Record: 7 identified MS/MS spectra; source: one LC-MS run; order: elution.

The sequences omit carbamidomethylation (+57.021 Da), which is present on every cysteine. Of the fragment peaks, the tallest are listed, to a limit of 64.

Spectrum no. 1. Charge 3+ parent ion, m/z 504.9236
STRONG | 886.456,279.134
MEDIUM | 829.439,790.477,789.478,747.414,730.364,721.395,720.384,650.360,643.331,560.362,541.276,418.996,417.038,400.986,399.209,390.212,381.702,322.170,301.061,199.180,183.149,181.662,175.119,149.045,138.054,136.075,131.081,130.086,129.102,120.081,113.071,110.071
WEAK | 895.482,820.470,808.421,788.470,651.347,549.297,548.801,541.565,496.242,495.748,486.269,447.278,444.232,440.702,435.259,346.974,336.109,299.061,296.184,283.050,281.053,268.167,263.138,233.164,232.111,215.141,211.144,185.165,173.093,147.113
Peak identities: y1 175.12, y3 399.21, y5 643.33, y5++ 322.17, y6 730.36, y7 829.44, y8 886.46, y10++ 548.80, a2 131.08, internal GPI 268.17, imm. H 110.07, imm. F 120.08
Matches:
* GTGSGGPIGVSPFHSR 90%
PTMs: none; Precursor error: +0.6 ppm; Share of listed intensity explained: 25%; Bonds covered: 7 of 15; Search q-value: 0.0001; Measured neutral mass: 1511.749 Da

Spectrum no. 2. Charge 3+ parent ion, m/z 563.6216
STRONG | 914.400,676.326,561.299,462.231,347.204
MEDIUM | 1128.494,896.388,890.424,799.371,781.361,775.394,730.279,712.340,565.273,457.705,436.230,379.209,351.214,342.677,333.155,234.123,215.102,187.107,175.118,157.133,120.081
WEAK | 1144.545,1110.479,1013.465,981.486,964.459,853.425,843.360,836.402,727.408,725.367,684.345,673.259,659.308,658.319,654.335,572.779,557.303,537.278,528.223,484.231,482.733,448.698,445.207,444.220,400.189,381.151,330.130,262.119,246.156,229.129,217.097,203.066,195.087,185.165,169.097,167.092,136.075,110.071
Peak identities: y6 654.34, y7 725.37, y8 853.43, y9 981.49, y10 1144.55, y10++ 572.78, b2 262.12, b3 333.16, y8-NH3 836.40, y9-NH3 964.46, y9-NH3++ 482.73, a2 234.12, imm. H 110.07, imm. F 120.08, imm. Y 136.08
Matches:
* NFAVIYQQANAHGQK 90%
PTMs: none; Precursor error: -0.0 ppm; Share of listed intensity explained: 11%; Bonds covered: 7 of 14; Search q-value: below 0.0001; Measured neutral mass: 1687.843 Da
Another precursor seems to contribute: ALGHGEFSDVDVDTAR [z=3] - y1 175.12, y2 246.16, y3 347.20, b4 379.21, b5 436.23, y4 462.23, y5 561.30, b6 565.27, y6 676.33, b7 712.34, y7 775.39, b8 799.37, y8 890.42, b9 914.40, b10 1013.47, b11 1128.49

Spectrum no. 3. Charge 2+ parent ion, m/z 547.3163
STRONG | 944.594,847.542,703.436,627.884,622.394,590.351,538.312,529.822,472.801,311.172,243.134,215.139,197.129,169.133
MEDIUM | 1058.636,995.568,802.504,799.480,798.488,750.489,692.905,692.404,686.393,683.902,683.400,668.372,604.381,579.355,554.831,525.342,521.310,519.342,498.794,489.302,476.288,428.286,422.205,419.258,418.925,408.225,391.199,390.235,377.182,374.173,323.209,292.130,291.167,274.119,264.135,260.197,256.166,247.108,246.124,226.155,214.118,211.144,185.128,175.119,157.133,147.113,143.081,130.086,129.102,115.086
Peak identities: y1 147.11, y3 291.17, y4 390.24, y5 489.30, y6 590.35, y7 703.44, y8 802.50, b2 292.13, b3 391.20, y1-H2O 129.10, y1-NH3 130.09, b2-H2O 274.12, b3-NH3 374.17, b6-H2O 686.39, a2 264.14, p-H2O++ 538.31
Matches:
* QYVITVVSGK 99%
PTMs: none; Precursor error: +0.1 ppm; Share of listed intensity explained: 20%; Bonds covered: 7 of 9; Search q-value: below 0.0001; Measured neutral mass: 1092.618 Da
Another precursor seems to contribute: AALEPVNPPKPPPAIK [z=3] - b2 143.08, b3 256.17, y2 260.20, y4 428.29, y5 525.34, y6 622.39, y7 750.49, y8 847.54, y9 944.59, y10 1058.64

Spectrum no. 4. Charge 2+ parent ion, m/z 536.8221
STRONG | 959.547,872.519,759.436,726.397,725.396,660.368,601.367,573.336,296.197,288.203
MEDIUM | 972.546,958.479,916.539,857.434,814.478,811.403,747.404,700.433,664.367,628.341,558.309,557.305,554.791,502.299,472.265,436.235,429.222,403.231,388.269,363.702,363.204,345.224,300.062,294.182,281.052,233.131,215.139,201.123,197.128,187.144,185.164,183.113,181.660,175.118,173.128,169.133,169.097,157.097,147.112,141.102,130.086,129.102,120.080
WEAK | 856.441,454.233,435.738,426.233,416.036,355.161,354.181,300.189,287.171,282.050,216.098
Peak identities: y1 175.12, y5 573.34, y5++ 287.17, y6 660.37, y7 759.44, y8 872.52, y9 959.55, b2 201.12, b2-H2O 183.11, b3-H2O 296.20, a2 173.13, internal SLV 300.19
Matches:
* ISLVSPTTVR 99%
PTMs: none; Precursor error: +0.8 ppm; Share of listed intensity explained: 37%; Bonds covered: 6 of 9; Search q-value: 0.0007; Measured neutral mass: 1071.630 Da
Another precursor seems to contribute: ITMPAPDGIR [z=2] - b2 215.14, y2 288.20, y3 345.22, y5 557.31, y6 628.34, y7 725.40

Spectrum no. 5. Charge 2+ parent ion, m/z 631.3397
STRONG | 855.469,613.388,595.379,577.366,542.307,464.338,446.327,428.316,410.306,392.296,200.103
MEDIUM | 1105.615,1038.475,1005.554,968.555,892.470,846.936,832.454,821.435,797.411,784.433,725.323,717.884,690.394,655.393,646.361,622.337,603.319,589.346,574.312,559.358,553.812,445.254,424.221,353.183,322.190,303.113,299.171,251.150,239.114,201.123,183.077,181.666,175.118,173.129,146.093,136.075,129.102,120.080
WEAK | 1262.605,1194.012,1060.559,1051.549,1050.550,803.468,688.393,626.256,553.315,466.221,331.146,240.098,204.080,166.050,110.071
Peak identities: y1 175.12, y5 589.35, y6 690.39, y7 821.44, y8 892.47, y9 1005.55, b2-H2O 239.11, b2-NH3 240.10, b3-NH3 353.18, b4-NH3 424.22, p-H2O++ 622.34, imm. F 120.08
Matches:
* QQLAMTPGFLR 90%
PTMs: none; Precursor error: -0.0 ppm; Share of listed intensity explained: 14%; Bonds covered: 6 of 10; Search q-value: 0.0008; Measured neutral mass: 1260.665 Da

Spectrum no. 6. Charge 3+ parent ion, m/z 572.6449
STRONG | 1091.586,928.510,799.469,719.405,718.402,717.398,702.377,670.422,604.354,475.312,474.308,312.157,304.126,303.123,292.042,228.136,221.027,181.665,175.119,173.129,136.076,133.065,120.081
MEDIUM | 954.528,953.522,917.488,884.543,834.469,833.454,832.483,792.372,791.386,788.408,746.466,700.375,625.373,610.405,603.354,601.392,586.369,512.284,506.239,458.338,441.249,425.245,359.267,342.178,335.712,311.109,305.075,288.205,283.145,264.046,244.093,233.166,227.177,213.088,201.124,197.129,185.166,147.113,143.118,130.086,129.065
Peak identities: y1 147.11, y3 359.27, y4 458.34, y6 670.42, y6++ 335.71, y7 799.47, y8 928.51, y9 1091.59, b5 342.18, b6 441.25, b7 512.28, b8 625.37, b10 917.49, y1-NH3 130.09, internal PDV 312.16, internal PDVL 425.25, imm. Y 136.08
Matches:
* AAGAAVALYEEPDVLVK 99%
PTMs: none; Precursor error: -0.7 ppm; Share of listed intensity explained: 24%; Bonds covered: 10 of 16; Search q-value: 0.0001; Measured neutral mass: 1714.913 Da

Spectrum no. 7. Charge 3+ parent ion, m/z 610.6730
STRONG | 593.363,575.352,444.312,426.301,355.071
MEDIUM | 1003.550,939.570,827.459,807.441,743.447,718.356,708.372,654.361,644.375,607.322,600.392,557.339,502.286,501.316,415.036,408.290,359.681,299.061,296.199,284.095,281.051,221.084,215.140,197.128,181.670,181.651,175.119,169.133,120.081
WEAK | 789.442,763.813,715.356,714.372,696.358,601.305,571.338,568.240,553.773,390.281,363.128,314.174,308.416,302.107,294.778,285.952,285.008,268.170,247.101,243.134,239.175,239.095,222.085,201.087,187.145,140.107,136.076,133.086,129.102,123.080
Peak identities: y1 175.12, y5 607.32, y6 708.37, y7 807.44, y9 1003.55, y9++ 502.29, b2 243.13, b3 314.17, b7 714.37, b8 827.46, y6-CH4SO 644.38, y7-CH4SO 743.45, y7-H2O 789.44, y9-CH4SO 939.57, b7-H2O 696.36, a2 215.14
Matches:
* ELAELTGIPVVTTLM(ox)AR 90%
PTMs: oxidation on M15; Precursor error: +0.2 ppm; Share of listed intensity explained: 17%; Bonds covered: 8 of 16; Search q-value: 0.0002; Measured neutral mass: 1828.997 Da

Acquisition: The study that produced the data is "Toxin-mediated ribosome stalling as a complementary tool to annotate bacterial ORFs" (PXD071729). Origin (species): Mycobacterium tuberculosis H37Rv. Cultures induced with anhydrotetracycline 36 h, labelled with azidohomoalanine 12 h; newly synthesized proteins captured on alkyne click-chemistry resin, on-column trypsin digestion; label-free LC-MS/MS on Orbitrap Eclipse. Digestion was done with trypsin. The measurements were made on Orbitrap Eclipse.